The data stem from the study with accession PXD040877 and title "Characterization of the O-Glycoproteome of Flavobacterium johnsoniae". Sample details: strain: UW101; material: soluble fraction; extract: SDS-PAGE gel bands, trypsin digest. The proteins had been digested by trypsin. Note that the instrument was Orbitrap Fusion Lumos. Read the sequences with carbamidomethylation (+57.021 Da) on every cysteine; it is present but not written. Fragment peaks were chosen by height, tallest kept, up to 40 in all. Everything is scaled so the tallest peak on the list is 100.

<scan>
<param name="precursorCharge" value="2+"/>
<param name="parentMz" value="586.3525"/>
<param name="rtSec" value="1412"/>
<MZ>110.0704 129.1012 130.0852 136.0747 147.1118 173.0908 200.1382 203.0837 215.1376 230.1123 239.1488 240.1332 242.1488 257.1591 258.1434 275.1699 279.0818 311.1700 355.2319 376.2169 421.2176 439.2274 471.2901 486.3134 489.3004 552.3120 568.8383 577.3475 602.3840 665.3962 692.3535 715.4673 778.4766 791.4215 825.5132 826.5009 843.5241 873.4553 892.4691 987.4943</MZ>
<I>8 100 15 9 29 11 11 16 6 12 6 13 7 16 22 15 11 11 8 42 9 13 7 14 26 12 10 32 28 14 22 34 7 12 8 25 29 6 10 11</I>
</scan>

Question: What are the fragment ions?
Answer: 129.1012: y1-H2O, 130.0852: y1-NH3, 147.1118: y1, 173.0908: a2, 200.1382: internal AK, 215.1376: internal LT, 230.1123: internal TQ, 242.1488: internal QL, 257.1591: y2-H2O, 258.1434: y2-NH3, 275.1699: y2, 311.1700: b3-H2O, 355.2319: internal QLL, 376.2169: y3, 439.2274: b4-H2O, 471.2901: y4-H2O, 486.3134: y8++, 489.3004: y4, 552.3120: b5-H2O, 577.3475: precursor-H2O++, 602.3840: y5, 665.3962: b6-H2O, 715.4673: y6, 778.4766: b7-H2O, 825.5132: y7-H2O, 826.5009: y7-NH3, 843.5241: y7

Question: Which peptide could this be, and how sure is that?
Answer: EAKQLLLTQK
Match probability: 99%
Lower-ranked matches: none close

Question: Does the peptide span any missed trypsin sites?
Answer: The peptide has 1, after K3.

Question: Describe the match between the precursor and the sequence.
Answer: The error is -5.8 ppm, given a calculated m/z of 586.3559.